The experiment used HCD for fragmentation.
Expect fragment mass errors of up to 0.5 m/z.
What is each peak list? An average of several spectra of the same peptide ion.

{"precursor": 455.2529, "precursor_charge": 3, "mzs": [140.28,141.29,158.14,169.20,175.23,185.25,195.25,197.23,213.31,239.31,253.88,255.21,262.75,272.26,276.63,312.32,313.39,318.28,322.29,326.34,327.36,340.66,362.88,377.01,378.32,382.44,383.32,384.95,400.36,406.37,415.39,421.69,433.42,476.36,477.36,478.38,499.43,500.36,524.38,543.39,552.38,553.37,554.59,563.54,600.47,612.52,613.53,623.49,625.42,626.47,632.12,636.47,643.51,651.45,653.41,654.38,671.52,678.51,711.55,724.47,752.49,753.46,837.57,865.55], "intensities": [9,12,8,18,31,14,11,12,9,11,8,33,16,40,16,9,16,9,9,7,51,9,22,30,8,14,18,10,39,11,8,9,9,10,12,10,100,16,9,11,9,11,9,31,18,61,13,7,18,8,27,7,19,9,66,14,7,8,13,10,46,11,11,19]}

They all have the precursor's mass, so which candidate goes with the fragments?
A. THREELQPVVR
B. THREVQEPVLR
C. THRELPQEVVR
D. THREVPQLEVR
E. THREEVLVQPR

E; THREEVLVQPR. Matched fragment ions of the b and y series: 10 for A, 9 for B, 6 for C, 9 for D and 17 for E.

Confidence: secure, 99%
Peak labels: {"175.23": "y1", "239.31": "b2", "255.21": "y2-NH3", "262.75": "b4 2+", "272.26": "y2", "327.36": "b5 2+", "377.01": "b6 2+", "378.32": "b3-NH3", "383.32": "y3-NH3", "400.36": "y3", "433.42": "b7 2+", "499.43": "y4", "500.36": "y4 13C", "524.38": "b4", "563.54": "y9 2+", "612.52": "y5", "613.53": "y5 13C", "632.12": "y10 2+", "636.47": "b5-NH3", "653.41": "b5", "654.38": "b5 13C", "711.55": "y6", "752.49": "b6", "753.46": "b6 13C", "865.55": "b7"}